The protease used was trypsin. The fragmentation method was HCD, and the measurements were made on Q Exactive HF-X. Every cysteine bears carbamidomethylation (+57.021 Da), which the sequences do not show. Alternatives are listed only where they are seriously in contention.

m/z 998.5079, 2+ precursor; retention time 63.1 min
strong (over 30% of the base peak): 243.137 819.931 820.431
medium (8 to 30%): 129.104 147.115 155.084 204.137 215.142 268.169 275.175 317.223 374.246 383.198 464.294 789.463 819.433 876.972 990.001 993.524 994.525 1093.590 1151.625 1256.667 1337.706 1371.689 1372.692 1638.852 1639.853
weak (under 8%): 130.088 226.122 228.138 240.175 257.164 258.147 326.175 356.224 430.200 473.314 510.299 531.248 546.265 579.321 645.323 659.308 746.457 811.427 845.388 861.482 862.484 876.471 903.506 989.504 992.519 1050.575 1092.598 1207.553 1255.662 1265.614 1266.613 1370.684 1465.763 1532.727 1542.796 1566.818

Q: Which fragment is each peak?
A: 147.115: y1 | 204.137: y2 | 317.223: y3 | 464.294: y4 | 579.321: y5 | 789.463: y7 | 903.506: y8 | 1050.575: y9 | 1151.625: y10 | 1337.706: y11 | 1465.763: y13 | 1566.818: y14 | 430.200: b4 | 531.248: b5 | 659.308: b7 | 845.388: b8 | 1207.553: b11 | 1532.727: b14 | 129.104: y1-H2O | 130.088: y1-NH3 | 226.122: b2-H2O | 989.504: precursor-H2O^2+ | 990.001: precursor-NH3^2+ | 326.175: internal-PID

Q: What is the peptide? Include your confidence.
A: DKGETGAWTFNPIDFLGK
Conf.: confident, 99%

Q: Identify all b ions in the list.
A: b4, b5, b7, b8, b11 and b14.